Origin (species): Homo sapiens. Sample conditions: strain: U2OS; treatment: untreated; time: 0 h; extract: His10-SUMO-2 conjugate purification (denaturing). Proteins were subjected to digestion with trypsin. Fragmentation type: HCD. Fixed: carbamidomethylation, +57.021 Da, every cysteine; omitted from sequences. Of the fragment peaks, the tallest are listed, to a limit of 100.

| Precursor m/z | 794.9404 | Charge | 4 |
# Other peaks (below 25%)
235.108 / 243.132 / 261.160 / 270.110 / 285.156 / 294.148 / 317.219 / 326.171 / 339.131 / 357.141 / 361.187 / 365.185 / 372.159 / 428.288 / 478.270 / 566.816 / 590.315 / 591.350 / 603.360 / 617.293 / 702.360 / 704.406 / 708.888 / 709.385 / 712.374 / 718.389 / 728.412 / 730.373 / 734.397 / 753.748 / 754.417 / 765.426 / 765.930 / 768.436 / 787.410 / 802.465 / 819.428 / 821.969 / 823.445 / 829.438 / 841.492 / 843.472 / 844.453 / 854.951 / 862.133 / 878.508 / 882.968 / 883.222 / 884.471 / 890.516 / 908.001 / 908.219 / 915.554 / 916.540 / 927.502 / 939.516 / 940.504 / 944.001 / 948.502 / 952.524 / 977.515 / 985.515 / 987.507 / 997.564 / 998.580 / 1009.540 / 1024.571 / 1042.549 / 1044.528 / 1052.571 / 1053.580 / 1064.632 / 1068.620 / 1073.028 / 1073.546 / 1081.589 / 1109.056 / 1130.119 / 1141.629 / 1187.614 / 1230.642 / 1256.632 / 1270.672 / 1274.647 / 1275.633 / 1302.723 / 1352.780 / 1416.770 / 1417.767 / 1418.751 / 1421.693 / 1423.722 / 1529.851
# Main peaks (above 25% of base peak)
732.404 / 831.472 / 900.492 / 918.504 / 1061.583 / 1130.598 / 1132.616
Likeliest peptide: IVRSFEVSPDGSFLLINGIAGYLHLLAM(+15.99)K, 90%
Elemental formula: C147H234N36O40S | Theoretical neutral mass: 3175.7104 Da | Error: +7.0 ppm | Intensity explained: 65% | Protein: U3 small nucleolar RNA-associated protein 18 homolog (UTP18, Q9Y5J1) | Protein positions: 343-371 | Precursor neutral mass: 3175.732 Da
Peak identities:
- y2, 294.148
- y3, 365.185
- y4, 478.270
- y5, 591.350
- y6, 728.412
- y7, 841.492
- y9, 1061.583
- y10, 1132.616
- y10(2+), 566.816
- y12, 1302.723
- y13, 1416.770
- y13(2+), 708.888
- y14, 1529.851
- y14(2+), 765.426
- y15(2+), 821.969
- y16(2+), 878.508
- y20(2+), 1081.589
- y21(2+), 1130.119
- y21(3+), 753.748
- b5, 603.360
- b6, 732.404
- b7, 831.472
- b8, 918.504
- b10, 1130.598
- b11, 1187.614
- b12, 1274.647
- b13, 1421.693
- b25(3+), 900.492
- y10-64, 1068.620
- b12-18, 1256.632
- b13-18(2+), 702.360
- a6, 704.406
- a8, 890.516
- internal SF, 235.108
- internal FL, 261.160
- internal PDG, 270.110
- internal ING, 285.156
- internal SPDG, 357.141
- internal PDGSFL, 617.293
- y13(2+) iso1, 709.385
- y14(2+) iso1, 765.930
- y13 iso1, 1417.767